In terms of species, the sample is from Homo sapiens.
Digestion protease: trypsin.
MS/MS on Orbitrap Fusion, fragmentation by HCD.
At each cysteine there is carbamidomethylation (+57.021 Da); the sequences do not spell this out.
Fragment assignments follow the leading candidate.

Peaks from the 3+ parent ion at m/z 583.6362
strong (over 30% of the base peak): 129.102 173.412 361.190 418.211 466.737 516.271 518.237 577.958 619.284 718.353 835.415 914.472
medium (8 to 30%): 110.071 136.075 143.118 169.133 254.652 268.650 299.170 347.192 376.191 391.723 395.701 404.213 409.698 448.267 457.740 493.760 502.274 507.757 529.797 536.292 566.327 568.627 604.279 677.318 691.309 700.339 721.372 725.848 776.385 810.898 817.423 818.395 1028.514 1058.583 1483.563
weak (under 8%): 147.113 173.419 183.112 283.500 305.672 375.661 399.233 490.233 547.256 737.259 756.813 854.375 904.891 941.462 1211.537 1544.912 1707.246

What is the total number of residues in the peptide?
Its length is 15 residues.

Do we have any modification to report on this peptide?
No, nothing to report.

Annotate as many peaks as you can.
110.071 (H immonium), 129.102 (y1-H2O), 147.113 (y1), 268.650 (b4²⁺), 361.190 (b6²⁺), 399.233 (b3), 409.698 (b7-NH3²⁺), 418.211 (b7²⁺), 457.740 (y8²⁺), 466.737 (b8²⁺), 507.757 (b9-NH3²⁺), 516.271 (b9²⁺), 518.237 (y4), 536.292 (b4), 577.958 (parent-NH3³⁺), 619.284 (y5), 700.339 (y6-H2O), 718.353 (y6), 721.372 (b6), 817.423 (y7), 818.395 (b7-NH3), 835.415 (b7), 914.472 (y8), 1028.514 (y9)

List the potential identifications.
RELHGQNPVVTPCNK
Estimated confidence: confident, 99%

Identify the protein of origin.
Cleavage and polyadenylation specificity factor subunit 6 (CPSF6, Q16630), residues 147 to 161.

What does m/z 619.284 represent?
m/z 619.284 is identified as y5, representing the last 5 residues (TPCNK), charge 1+.

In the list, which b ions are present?
b3, b4, b6, b7, b8 and b9.

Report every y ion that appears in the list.
y1, y4, y5, y6, y7, y8 and y9.